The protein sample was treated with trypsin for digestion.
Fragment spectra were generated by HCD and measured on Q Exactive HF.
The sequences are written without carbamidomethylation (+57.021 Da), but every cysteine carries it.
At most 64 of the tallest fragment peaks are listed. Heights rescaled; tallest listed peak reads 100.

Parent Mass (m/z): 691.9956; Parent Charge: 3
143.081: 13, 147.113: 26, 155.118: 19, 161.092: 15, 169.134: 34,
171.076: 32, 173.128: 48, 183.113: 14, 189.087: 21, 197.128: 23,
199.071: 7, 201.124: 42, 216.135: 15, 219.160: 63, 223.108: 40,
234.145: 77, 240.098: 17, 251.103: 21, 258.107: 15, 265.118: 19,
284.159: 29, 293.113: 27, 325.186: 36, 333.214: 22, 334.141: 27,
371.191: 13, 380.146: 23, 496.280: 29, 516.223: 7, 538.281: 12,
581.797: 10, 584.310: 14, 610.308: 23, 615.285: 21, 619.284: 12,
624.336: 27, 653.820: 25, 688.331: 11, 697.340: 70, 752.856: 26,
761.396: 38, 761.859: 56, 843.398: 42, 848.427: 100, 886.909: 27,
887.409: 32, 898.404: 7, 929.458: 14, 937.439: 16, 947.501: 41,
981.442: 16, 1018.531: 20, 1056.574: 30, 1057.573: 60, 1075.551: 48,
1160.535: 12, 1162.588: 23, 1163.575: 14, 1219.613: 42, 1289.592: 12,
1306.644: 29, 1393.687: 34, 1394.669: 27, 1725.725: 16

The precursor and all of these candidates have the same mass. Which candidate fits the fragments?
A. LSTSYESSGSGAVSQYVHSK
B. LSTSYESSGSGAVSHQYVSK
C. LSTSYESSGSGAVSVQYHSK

Which one? B, LSTSYESSGSGAVSHQYVSK. Matched b and y ion counts: 21 for A, 24 for B and 21 for C.

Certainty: confident
Fragment matches: [(147.113, "y1"), (161.092, "ST-28 internal"), (171.076, "ST-18 internal"), (173.128, "a2"), (183.113, "b2-18"), (189.087, "ST internal"), (201.124, "b2"), (216.135, "y2-18"), (223.108, "SY-28 internal"), (234.145, "y2"), (251.103, "SY internal"), (265.118, "YE-28 internal"), (284.159, "b3-18"), (293.113, "YE internal"), (333.214, "y3"), (371.191, "b4-18"), (380.146, "SYE internal"), (496.280, "y4"), (516.223, "SHQY internal"), (538.281, "y10^2"), (581.797, "y11^2"), (610.308, "y12^2"), (624.336, "y5"), (653.820, "y13^2"), (688.331, "y14-18^2"), (697.340, "y14^2"), (752.856, "y15-18^2"), (761.396, "y6"), (761.859, "y15^2"), (843.398, "y16^2"), (848.427, "y7"), (886.909, "y17^2"), (887.409, "y17^2+i"), (937.439, "y18^2"), (947.501, "y8"), (1018.531, "y9"), (1075.551, "y10"), (1162.588, "y11"), (1219.613, "y12"), (1306.644, "y13"), (1393.687, "y14")]